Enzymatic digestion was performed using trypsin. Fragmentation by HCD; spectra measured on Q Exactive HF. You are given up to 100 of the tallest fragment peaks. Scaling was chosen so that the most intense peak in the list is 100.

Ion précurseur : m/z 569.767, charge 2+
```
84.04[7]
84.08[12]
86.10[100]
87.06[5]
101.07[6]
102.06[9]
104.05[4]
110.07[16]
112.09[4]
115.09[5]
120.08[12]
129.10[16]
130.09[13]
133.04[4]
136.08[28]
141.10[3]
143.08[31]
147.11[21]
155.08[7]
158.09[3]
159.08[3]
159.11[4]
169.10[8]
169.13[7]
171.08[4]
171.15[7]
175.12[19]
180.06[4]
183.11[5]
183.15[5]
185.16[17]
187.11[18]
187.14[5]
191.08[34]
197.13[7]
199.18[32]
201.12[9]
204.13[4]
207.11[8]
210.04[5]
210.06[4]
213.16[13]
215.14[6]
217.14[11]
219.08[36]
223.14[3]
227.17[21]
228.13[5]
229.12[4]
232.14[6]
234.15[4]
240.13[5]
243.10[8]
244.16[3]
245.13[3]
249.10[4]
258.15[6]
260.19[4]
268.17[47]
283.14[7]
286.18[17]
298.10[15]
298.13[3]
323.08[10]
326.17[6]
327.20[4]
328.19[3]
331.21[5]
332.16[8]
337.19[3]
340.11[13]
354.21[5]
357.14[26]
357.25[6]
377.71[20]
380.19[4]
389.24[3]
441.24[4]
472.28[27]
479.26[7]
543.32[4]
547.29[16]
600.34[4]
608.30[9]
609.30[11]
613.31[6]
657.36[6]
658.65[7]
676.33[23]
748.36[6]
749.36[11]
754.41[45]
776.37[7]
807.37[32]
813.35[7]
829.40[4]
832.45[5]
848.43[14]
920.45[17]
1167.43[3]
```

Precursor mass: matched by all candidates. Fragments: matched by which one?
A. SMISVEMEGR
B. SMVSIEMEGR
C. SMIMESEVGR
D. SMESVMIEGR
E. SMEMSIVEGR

(C)

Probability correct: 0.99
Marked peaks:
- imm. E-H2O, 84.04
- imm. L/I, 86.10
- imm. E, 102.06
- imm. M, 104.05
- imm. R-NH3, 112.09
- y1-NH3, 158.09
- y1, 175.12
- a2, 191.08
- b2, 219.08
- y2, 232.14
- y3, 331.21
- b3, 332.16
- y5, 547.29
- y6, 676.33
- y7, 807.37
- y8, 920.45